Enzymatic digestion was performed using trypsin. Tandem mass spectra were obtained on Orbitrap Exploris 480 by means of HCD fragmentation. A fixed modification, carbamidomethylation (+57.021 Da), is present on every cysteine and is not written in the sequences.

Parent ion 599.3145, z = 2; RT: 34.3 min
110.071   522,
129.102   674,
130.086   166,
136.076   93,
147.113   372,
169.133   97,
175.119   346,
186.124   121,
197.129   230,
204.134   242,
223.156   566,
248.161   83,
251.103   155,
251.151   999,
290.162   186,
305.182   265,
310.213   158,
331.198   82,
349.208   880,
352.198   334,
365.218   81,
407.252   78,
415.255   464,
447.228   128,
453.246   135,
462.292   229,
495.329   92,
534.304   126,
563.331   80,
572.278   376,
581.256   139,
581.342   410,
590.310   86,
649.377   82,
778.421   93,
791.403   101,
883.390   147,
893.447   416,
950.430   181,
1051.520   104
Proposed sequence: RIHIEEDTGK
Certainty: firm, 99%
Calculated mass: 1196.6149 Da | Precursor error: -0.4 ppm | Intensity explained: 33% | Order not shown by the fragments: R1-H3, I4-E5
Ions assigned:
  110.07 H immonium
  129.10 y1-H2O+
  130.09 y1-NH3+
  147.11 y1+
  186.12 y2-H2O+
  204.13 y2+
  305.18 y3+
  407.25 b3+
  447.23 b7++
  590.31 precursor-H2O++
  649.38 b5+
  778.42 b6+
  893.45 b7+
  1051.52 b9+